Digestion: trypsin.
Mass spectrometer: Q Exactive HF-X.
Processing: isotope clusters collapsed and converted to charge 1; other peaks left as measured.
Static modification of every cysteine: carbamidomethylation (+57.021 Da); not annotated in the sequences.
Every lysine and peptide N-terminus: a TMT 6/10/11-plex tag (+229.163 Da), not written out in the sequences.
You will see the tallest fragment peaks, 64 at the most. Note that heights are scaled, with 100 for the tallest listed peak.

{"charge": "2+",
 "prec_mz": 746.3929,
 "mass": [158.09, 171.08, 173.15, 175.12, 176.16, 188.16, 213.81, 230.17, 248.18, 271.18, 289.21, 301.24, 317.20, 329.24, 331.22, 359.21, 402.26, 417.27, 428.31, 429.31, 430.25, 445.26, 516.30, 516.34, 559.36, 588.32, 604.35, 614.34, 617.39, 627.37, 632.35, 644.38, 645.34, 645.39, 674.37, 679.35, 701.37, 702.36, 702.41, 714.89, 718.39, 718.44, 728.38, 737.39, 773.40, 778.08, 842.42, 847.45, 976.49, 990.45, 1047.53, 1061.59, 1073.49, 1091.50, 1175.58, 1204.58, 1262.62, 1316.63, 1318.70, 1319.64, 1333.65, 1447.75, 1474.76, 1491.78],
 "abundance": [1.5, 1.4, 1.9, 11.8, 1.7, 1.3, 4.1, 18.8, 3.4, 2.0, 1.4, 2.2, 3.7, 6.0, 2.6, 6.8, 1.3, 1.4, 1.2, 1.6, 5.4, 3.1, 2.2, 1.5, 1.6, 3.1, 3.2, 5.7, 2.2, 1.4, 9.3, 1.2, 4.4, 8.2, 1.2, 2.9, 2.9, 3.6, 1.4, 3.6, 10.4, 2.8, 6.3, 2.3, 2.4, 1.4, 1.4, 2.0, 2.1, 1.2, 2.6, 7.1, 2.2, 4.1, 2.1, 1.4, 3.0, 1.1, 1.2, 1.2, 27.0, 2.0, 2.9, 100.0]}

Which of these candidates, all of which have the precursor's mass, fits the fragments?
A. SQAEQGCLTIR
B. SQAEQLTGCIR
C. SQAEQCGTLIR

SQAEQCGTLIR, option C.

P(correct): 99%
Peak identities:
mz,ion
175.12,y1
559.36,y5
847.45,y7
976.49,y8
1047.53,y9
1175.58,y10
317.20,b1
445.26,b2
516.30,b3
645.34,b4
773.40,b5
990.45,b7
1091.50,b8
1204.58,b9
158.09,y1-NH3
271.18,y2-NH3
702.36,y6-NH3
1073.49,b8-H2O
289.21,a1
417.27,a2
737.39,parent-H2O++
1491.78,parent
230.17,cleaved tag